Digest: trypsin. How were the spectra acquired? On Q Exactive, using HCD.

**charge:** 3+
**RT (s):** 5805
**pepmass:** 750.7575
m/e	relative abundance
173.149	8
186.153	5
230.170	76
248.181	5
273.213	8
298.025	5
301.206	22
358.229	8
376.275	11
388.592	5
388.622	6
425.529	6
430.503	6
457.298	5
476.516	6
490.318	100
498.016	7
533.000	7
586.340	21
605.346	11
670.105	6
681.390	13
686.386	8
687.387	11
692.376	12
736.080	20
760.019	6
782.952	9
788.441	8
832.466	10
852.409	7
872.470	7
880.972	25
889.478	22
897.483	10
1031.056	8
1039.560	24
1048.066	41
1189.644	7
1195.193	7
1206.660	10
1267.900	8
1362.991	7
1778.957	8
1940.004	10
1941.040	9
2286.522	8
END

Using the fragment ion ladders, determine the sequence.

With m/z 750.7575 and charge 3+, the precursor has a neutral mass of 2249.251 Da.

We read the y series from the C-terminus, starting from water plus a proton (19.018):
y1 376.275: +357.257 = K(+229.16)
y2 490.318: +114.043 = N
y3 605.346: +115.028 = a gap consistent with D
y4 692.376: +87.030 = S
From the last y ion up to MH+: 1557.88 = a stretch of undetermined residues

Stepping through the b ions from the N-terminus, beginning from a proton (1.007):
b1 301.206: +300.199 = A with the terminal +229.16
b2 358.229: +57.023 = G
b3 457.298: +99.069 = V
b4 586.340: +129.042 = E
b5 687.387: +101.047 = T
b6 788.441: +101.054 = T
b7 889.478: +101.037 = T

Joining the ladders at b 889.478 and y 692.376: 669.41 = a stretch of undetermined residues

The steps fix (+229.16)-AGVETTT<669.41>S<115.028>NK(+229.16), where a mass stands for residues that they leave open.

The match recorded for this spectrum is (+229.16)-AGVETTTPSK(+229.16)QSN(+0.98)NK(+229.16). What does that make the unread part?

669.41: PSK(+229.16)Q, 669.401 by calculation
115.028: N(+0.98), 115.027 by calculation
Whole peptide: calculated 2249.247 Da, measured 2249.251.

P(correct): 0.99
Ions assigned: 490.318: y2, 230.170: tag ion, 880.972: b13²⁺, 889.478: b7, 301.206: b1, 586.340: b4, 681.390: y8²⁺, 692.376: y4, 376.275: y1, 687.387: b5, 605.346: y3, 897.483: y12²⁺, 358.229: b2, 788.441: b6, 273.213: a1, 872.470: b13-NH3²⁺, 457.298: b3